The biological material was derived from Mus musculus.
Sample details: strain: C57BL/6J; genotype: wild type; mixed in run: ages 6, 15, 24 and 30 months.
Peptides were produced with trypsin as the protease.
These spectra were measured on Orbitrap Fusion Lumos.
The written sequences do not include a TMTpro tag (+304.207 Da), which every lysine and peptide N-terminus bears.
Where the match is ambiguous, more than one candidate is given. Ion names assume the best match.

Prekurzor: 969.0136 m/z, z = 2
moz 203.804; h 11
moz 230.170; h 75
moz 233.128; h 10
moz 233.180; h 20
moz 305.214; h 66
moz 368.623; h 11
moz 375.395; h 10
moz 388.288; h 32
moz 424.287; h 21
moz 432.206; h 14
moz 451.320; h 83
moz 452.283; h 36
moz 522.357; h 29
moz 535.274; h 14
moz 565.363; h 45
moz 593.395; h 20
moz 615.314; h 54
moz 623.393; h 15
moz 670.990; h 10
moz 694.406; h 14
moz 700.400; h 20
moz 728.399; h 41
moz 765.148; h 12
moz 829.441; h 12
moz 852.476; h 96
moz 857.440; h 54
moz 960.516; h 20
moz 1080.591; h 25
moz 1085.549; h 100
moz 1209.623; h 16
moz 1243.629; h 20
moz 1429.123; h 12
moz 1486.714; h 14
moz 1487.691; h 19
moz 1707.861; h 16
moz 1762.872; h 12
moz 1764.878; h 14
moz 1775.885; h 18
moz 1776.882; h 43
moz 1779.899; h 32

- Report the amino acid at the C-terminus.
  Lysine [K].

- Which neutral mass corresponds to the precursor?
  Applying (m/z − 1.00728) × 2 yields 1936.013 Da.

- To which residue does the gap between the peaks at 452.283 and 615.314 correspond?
  Delta = 163.031; match: methionine (M) with dioxidation (residue mass 163.030).

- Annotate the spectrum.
  y1 +K: 451.320
y2 +N: 565.363
y3 +E: 694.406
y5 +GT: 852.476
y7 +LD: 1080.591
y8 +E: 1209.623
b1 +F: 452.283
b2 +M(diox): 615.314
b3 +I: 728.399
b4 +E: 857.440
b6 +LD: 1085.549
b8 +GT: 1243.629
b10 +EN: 1486.714
a1: 424.287
a3: 700.400
a4: 829.441
cleaved tag: 305.214

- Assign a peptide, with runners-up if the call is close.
  FM(diox)IELDGTENK
Estimated confidence: probable, 90%

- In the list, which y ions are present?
  y1, y2, y3, y5, y7 and y8.

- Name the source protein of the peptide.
  Beta-enolase (Eno3, P21550), residues 93 to 103.

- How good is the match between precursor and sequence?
  Calculated m/z: 969.0127; error: +0.9 ppm.